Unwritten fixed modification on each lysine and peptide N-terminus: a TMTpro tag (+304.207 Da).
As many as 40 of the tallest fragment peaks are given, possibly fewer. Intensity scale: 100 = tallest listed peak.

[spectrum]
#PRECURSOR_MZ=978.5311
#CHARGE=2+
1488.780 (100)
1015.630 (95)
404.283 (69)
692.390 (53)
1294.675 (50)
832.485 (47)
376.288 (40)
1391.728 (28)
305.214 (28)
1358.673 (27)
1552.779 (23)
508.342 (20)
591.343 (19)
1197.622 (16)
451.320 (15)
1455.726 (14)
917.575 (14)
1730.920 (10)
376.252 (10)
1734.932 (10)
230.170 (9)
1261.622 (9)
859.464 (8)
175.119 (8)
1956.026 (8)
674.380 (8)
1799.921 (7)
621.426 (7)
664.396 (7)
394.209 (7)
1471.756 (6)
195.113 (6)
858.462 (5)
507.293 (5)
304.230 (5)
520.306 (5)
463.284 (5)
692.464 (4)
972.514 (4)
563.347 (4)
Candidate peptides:
* VPPPPQSVSM[Oxidation]AEQLR (prob. 90%)
PTMs: oxidation on M10; Chemical formula: C79[13C]7H143N21[15N]2O26S; Intensity explained: 51%; Species: Homo sapiens; Precursor neutral mass: 1955.048 Da
Peak identities: 175.119 (y1); 305.214 (intact tag); 376.288 (a1); 404.283 (b1); 972.514 (y9-CH4SO); 1197.622 (y11-CH4SO); 1261.622 (y11); 1294.675 (y12-CH4SO); 1358.673 (y12); 1391.728 (y13-CH4SO); 1455.726 (y13); 1488.780 (y14-CH4SO); 1552.779 (y14)

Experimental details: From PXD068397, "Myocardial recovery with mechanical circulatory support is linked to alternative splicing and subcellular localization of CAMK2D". Material from Homo sapiens was analysed. The study seeks molecular signatures of myocardial recovery (reverse remodeling) after left ventricular assist device support in heart failure. Paired pre- and post-LVAD myocardial samples from responders and non-responders, plus non-failing control hearts, were profiled by RNA-seq and TMT proteomics and phosphoproteomics, with follow-up in rodent cardiomyocytes and engineered heart tissues. Protease used: trypsin. Instrument = Q Exactive HF-X. Where isotope peaks gave a fragment's charge, it was converted to its singly charged m/z.